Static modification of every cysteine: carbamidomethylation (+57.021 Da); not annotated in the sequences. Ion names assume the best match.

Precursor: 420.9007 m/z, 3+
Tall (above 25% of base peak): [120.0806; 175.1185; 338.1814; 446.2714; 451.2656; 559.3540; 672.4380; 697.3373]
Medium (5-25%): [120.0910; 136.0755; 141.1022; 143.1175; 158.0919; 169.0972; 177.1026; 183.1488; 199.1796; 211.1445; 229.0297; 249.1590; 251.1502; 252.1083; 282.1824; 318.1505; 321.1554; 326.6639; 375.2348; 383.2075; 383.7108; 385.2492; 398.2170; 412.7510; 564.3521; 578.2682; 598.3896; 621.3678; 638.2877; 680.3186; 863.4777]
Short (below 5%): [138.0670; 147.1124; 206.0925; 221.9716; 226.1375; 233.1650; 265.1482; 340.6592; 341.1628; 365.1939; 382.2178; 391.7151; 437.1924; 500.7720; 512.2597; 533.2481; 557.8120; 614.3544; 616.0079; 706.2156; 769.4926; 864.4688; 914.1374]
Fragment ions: {"175.1185": "y1 +R", "338.1814": "y2 +Y", "451.2656": "y3 +I", "226.1375": "y3++", "564.3521": "y4 +I", "621.3678": "y5 +G", "863.4777": "y7 +NQ", "500.7720": "y8++ +H", "398.2170": "b3 +FLH", "512.2597": "b4 +N", "697.3373": "b6 +QG", "158.0919": "y1-NH3", "321.1554": "y2-NH3", "680.3186": "b6-NH3", "340.6592": "b6-NH3++", "233.1650": "a2", "251.1502": "internal LH", "252.1083": "internal HN", "365.1939": "internal LHN", "120.0806": "Imm-F", "136.0755": "Imm-Y"}
Ranked matches:
1. FLHNQGIIYR, probability 0.99
Modified residues: none; Molecular formula: C59H89N17O14; Theoretical neutral mass: 1259.6775 Da; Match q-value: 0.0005; Protein match: Protein kinase C gamma type (PRKCG, P05129); Position in protein: 470-479; Organism: Homo sapiens; Observed mass: 1259.680 Da

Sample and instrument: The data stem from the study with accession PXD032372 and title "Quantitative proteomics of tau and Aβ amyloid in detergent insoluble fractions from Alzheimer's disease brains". Taxonomy: Homo sapiens. Protease used: trypsin. Fragmentation by HCD; spectra measured on Orbitrap Eclipse.